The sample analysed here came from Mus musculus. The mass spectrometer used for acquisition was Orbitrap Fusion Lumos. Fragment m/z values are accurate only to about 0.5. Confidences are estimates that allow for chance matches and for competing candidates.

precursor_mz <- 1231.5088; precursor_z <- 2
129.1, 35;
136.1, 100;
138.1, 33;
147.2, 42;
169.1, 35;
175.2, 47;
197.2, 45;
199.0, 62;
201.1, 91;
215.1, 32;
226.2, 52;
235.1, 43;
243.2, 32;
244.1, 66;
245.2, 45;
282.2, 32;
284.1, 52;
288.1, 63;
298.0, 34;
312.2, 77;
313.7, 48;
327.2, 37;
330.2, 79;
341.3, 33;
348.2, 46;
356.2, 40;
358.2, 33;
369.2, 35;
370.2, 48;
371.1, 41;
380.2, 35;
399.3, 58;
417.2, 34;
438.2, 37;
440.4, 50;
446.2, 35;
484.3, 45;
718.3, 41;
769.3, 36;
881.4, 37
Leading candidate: no confident match